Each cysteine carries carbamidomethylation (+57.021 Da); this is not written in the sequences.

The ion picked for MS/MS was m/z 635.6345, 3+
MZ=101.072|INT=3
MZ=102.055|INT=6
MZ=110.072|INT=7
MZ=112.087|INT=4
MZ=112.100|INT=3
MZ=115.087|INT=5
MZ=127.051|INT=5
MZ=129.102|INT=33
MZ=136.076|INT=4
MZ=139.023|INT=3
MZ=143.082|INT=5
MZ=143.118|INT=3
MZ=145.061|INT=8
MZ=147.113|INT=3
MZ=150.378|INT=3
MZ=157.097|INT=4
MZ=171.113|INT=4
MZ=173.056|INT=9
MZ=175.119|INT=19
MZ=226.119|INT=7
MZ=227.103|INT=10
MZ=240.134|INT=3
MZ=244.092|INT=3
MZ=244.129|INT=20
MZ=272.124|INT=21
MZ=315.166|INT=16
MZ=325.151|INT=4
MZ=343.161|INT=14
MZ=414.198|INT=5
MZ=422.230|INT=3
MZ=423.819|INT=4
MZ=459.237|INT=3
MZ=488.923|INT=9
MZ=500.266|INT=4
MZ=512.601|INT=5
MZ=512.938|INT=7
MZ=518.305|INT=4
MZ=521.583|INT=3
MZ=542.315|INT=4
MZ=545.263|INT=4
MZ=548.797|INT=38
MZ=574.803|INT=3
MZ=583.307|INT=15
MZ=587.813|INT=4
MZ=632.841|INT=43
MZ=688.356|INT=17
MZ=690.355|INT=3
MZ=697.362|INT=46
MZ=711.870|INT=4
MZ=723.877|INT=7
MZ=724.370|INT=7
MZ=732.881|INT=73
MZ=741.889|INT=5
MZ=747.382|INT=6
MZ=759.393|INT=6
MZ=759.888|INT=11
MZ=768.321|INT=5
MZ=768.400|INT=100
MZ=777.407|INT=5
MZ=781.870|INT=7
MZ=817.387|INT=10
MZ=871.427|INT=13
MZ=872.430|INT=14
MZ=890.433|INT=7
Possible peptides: unidentified
Measured neutral mass: 1903.882 Da

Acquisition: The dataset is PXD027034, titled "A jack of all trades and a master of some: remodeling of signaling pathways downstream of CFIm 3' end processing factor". Derived from Homo sapiens. Experimental condition: material: cultured cells (cell line). For these measurements the instrument was Q Exactive HF.